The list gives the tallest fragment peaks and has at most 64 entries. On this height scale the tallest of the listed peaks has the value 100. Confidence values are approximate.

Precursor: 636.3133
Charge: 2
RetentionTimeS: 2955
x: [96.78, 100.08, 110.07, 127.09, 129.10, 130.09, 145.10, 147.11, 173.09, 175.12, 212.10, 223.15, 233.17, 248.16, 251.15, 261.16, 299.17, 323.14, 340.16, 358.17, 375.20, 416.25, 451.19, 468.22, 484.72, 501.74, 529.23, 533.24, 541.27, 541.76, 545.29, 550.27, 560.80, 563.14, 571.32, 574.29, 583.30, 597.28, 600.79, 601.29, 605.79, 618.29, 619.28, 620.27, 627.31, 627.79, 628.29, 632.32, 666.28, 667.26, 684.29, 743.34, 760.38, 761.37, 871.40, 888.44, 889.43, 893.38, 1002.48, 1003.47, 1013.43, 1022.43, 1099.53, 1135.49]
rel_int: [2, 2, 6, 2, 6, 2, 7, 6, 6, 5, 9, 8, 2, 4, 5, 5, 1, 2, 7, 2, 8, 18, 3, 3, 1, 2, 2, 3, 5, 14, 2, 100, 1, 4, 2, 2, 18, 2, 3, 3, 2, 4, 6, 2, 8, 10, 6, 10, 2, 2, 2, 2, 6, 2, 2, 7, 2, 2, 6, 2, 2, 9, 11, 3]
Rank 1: ATPNQQSEPATK
Assignment confidence: near certain
Mods: none
Elemental formula: C52H86N16O21
Intensity explained: 64%
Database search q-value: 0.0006
Measured neutral mass: 1270.612 Da
Termini: one end was not made by the enzyme
Order not shown by the fragments: P9-A10
Ions assigned: {"y1-NH3": 130.09, "a2": 145.10, "y1": 147.11, "b2": 173.09, "int. PN": 212.10, "y2": 248.16, "int. PNQ": 340.16, "y4": 416.25, "int. PNQQ": 468.22, "y9^2+": 501.74, "y10-H2O^2+": 541.27, "y10-NH3^2+": 541.76, "y5": 545.29, "y10^2+": 550.27, "y11^2+": 600.79, "y11^2+ 13C": 601.29, "precursor-H2O^2+": 627.31, "precursor-NH3^2+": 627.79, "y6": 632.32, "int. PNQQSE": 684.29, "y7": 760.38, "y8": 888.44, "y9": 1002.48, "y10": 1099.53}

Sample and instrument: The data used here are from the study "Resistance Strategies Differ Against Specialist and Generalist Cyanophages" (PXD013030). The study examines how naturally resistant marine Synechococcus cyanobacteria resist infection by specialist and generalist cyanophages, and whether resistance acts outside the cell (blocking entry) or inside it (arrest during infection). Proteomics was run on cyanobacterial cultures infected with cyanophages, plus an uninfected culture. Recorded for this sample: organism: Synechococcus; treatment: cyanophage infection. Digestion of the proteins employed trypsin. The instrument was Q Exactive, and the fragmentation method was HCD.